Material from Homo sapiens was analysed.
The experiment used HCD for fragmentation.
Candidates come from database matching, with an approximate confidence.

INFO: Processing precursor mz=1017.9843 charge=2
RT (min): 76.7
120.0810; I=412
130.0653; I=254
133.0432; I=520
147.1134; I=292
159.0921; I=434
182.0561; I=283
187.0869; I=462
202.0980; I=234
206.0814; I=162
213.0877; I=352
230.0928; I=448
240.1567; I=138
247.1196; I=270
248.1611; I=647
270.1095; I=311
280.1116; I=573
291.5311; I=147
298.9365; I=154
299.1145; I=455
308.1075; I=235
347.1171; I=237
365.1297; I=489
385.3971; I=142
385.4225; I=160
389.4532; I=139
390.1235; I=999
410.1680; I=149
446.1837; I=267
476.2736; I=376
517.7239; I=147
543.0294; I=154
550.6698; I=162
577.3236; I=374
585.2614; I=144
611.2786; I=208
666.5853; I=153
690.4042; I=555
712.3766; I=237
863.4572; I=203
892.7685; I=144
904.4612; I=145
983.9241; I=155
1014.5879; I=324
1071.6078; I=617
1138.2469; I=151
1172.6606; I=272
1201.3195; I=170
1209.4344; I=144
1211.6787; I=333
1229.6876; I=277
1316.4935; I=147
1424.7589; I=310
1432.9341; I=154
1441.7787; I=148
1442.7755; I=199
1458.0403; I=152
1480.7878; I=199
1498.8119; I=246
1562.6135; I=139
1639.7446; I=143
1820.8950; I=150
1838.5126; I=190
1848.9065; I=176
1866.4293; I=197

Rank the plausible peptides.
(+43.01)-WC(+57.02)FGPDGTGPNILTDITK
Probability correct: 99%

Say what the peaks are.
y1 147.1134
y2 248.1611
y4 476.2736
y5 577.3236
y6 690.4042
y9 1014.5879
y10 1071.6078
y11 1172.6606
y12 1229.6876
y14 1441.7787
b1 230.0928
b2 390.1235
y12-H2O 1211.6787
y14-H2O++ 712.3766
y15-H2O 1480.7878
a1 202.0980
internal PD 213.0877
internal GPD 270.1095
internal C(+57.02)F-CO 280.1116
internal C(+57.02)F 308.1075
internal C(+57.02)FG 365.1297
F immonium 120.0810
C(cam) immonium 133.0432
W immonium 159.0921
y14 isotope 1442.7755